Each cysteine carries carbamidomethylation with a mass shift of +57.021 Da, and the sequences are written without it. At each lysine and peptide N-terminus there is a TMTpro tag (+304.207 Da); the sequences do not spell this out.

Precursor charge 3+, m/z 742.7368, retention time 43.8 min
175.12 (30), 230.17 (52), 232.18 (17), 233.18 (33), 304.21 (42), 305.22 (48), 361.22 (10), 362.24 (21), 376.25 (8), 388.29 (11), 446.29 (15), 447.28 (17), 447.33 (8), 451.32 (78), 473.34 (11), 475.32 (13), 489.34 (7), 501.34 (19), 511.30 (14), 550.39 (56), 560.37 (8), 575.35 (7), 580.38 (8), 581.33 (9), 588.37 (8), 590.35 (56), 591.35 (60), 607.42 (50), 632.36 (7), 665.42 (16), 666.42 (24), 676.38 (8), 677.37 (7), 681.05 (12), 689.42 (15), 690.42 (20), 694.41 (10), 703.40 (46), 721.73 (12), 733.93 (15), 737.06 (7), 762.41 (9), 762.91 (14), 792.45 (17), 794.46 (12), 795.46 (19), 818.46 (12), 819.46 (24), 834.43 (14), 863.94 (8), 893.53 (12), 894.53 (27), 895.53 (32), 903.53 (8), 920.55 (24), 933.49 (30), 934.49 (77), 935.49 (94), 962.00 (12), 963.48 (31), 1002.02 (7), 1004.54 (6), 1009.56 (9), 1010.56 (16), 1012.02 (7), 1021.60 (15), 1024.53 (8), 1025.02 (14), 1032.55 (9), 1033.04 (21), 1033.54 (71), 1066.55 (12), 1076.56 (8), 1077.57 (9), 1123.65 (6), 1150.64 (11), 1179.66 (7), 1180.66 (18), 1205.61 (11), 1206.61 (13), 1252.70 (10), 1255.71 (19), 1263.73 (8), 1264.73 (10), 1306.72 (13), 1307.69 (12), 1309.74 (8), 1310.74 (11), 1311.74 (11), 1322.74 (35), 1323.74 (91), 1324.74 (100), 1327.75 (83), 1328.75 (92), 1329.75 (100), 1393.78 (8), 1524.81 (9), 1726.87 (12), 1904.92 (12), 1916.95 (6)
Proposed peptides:
1. PVSDMELETPTDKR | 99%
Mods: only the fixed ones
Molecular formula: C83[13C]14H162N20[15N]4O32S
Calculated mass: 2225.1859 Da
Precursor mass error: +1.2 ppm
Cleavages seen: 10 of 13
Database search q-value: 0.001
Protein: Multifunctional protein CAD (CAD, P27708)
Location: 796-809
Protein's organism: Homo sapiens
Precursor neutral mass: 2225.189 Da
Fragment assignments:
175.12: y1 +R
607.42: y2 +K
304.21: y2(2+)
920.55: y5 +PTD
1021.60: y6 +T
511.30: y6(2+)
1150.64: y7 +E
1263.73: y8 +L
632.36: y8(2+)
762.41: y10(2+) +ME
501.34: b2 +PV
588.37: b3 +S
703.40: b4 +D
834.43: b5 +M
963.48: b6 +E
1076.56: b7 +L
1205.61: b8 +E
903.53: y5-17
473.34: a2
560.37: a3
737.06: p-17(3+)
305.22: cleaved tag
762.91: y10(2+) 13C
1077.57: b7 13C
1206.61: b8 13C
1264.73: y8 13C

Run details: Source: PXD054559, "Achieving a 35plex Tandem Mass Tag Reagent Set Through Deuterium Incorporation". organism=Homo sapiens. Conditions of this sample: material: cells. The sample was digested using trypsin. The technique used to fragment the peptides was HCD.